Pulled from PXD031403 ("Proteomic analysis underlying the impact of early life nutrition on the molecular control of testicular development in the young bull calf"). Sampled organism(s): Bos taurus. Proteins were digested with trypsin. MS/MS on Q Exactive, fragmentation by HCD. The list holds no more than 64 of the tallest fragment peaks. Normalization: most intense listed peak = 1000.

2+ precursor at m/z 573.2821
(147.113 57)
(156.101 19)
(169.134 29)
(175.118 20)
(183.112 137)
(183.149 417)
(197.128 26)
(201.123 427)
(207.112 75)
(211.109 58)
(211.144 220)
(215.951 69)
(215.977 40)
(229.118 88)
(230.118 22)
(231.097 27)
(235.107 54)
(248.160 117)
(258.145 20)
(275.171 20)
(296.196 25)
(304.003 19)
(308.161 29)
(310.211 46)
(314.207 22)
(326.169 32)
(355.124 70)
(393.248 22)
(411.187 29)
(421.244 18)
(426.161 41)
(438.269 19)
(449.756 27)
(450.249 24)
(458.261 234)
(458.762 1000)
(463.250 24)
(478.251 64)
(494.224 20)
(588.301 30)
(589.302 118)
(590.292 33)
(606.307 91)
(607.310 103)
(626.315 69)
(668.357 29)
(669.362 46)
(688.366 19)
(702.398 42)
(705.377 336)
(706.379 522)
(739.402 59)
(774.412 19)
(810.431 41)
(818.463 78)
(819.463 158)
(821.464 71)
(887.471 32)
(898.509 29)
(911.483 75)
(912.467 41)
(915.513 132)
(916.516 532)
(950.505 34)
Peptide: EENAIWQQK (0.90)
PTMs: none
Cleavages seen: 5 of 8
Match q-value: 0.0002
Source protein: Golgin A2 (GOLGA2, A0A3Q1LTM9)
Position in protein: 435-443
Species: Bos taurus
Neutral mass: 1144.550 Da
What each peak is: 147.113 -> y1, 231.097 -> a2, 258.145 -> y2-NH3, 275.171 -> y2, 355.124 -> b3-H2O, 426.161 -> b4-H2O, 589.302 -> y4, 702.398 -> y5, 887.471 -> y7
Probable co-eluting peptide: YATALYSAASK, 2+, precursor 573.30. Ions: 235.107 -> b2, 463.250 -> y5, 626.315 -> y6, 739.402 -> y7, 810.431 -> y8, 911.483 -> y9